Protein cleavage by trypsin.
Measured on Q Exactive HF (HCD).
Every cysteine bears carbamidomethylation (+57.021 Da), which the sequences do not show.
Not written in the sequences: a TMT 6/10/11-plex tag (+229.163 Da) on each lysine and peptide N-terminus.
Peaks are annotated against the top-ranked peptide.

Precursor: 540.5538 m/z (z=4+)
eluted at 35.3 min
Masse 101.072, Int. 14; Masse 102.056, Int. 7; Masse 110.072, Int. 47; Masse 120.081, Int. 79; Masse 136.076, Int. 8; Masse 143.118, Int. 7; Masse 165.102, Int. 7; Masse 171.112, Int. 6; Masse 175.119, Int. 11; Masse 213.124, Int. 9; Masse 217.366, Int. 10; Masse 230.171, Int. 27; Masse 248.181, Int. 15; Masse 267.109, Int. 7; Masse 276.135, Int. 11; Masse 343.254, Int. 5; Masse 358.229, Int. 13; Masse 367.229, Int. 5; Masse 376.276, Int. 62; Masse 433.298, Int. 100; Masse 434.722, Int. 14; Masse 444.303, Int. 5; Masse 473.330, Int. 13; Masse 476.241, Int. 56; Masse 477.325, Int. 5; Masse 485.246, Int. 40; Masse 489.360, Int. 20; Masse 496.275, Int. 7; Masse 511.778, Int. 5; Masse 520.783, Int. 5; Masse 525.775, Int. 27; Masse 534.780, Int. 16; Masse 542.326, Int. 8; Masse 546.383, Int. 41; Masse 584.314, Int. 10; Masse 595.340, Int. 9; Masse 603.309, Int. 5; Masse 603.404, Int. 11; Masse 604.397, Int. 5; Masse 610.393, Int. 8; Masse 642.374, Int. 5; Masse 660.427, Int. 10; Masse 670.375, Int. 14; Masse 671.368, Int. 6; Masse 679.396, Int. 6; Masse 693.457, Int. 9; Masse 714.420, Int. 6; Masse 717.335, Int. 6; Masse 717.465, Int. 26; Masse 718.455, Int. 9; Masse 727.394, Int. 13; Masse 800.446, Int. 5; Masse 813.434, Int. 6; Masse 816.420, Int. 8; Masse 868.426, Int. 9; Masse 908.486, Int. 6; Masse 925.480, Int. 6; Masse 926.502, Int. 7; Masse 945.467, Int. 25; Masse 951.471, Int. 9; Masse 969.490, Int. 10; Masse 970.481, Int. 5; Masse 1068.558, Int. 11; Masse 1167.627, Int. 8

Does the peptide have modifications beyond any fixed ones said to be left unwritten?
None to report.

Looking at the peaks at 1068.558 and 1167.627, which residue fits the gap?
The residue matching the gap of 99.069 is valine (V), residue mass 99.068.

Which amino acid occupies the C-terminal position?
Lysine, written K.

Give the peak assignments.
y2 (433.298); imm. F (120.081); y1 (376.276); b7-H2O²⁺ (476.241); imm. H (110.072); y3 (546.383); b7²⁺ (485.246); tag ion (230.171); b8-H2O²⁺ (525.775); b8²⁺ (534.780); imm. Q (101.072); b6²⁺ (434.722); b8 (1068.558); FQ internal (276.135); y4 (603.404); b7 (969.490); y5 (660.427); b9²⁺ (584.314); b7-H2O (951.471); b3 (595.340); b9 (1167.627); imm. E (102.056); b2 (496.275); GL-CO internal (143.118); GL internal (171.112); b1 (367.229)

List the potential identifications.
HEVSGETVVFQGGGLGK (prob. 0.99)

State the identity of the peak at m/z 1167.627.
m/z: 1167.627 | Ion: b9 | Description: the first 9 residues (HEVSGETVV), charge 1+

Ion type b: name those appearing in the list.
b1, b2, b3, b6, b7, b8 and b9.